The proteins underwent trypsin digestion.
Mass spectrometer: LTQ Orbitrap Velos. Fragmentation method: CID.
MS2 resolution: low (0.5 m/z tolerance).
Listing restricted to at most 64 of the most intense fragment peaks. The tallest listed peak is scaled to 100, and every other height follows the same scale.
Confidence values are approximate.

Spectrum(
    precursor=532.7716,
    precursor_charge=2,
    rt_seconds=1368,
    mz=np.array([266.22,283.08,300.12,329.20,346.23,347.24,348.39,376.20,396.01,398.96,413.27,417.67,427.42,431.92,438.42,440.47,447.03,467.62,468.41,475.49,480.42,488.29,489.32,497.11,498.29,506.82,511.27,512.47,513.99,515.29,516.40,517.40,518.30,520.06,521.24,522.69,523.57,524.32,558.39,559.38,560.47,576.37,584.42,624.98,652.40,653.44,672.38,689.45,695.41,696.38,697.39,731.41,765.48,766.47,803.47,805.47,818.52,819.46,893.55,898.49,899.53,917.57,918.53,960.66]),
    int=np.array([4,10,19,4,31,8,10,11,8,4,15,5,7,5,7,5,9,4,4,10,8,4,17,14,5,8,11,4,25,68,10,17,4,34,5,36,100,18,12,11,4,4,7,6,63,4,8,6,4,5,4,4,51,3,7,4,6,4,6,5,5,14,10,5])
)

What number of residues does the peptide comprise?
9 amino acid residues.

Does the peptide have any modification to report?
No, there is none to report.

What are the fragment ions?
- 376.20: y3 +NDK
- 489.32: y4 +L
- 652.40: y5 +Y
- 765.48: y6 +I
- 893.55: y7 +Q
- 300.12: b3 +NGQ
- 413.27: b4 +I
- 576.37: b5 +Y
- 689.45: b6 +L
- 803.47: b7 +N
- 283.08: b3-NH3
- 558.39: b5-H2O
- 672.38: b6-NH3
- 523.57: p-H2O++
- 653.44: y5 iso1
- 766.47: y6 iso1

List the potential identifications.
1. NGQIYLNDK | near certain